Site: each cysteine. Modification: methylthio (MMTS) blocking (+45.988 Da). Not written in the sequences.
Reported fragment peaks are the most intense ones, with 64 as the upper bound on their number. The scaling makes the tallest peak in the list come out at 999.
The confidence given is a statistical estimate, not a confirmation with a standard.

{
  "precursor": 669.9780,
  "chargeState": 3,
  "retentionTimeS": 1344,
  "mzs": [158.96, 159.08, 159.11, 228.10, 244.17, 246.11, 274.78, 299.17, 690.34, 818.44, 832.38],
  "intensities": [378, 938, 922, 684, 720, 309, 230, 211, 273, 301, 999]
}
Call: SASVGSNQSEQDKGSSQSPK (prob. 90%)
Modified residues: none; Elemental formula: C78H130N26O36; Share of listed intensity explained: 71%; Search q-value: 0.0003; Protein: MAP kinase kinase PBS2 (PBS2, P08018); Location: 66-85; Residues the ladder does not order: S1-A2, G5-D12, G14-S18, P19-K20
Ions assigned: 244.17: y2 | 690.34: y7 | 818.44: y8 | 832.38: y16^2+ | 159.08: b2 | 246.11: b3 | 228.10: b3-18

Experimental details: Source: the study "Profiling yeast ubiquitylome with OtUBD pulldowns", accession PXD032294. Species of origin: Saccharomyces cerevisiae. The sample: material: whole cell lysate, affinity pulldown eluate; medium: YPD; time: mid-exponential phase. Digestion was done with trypsin. Instrument used: Q Exactive.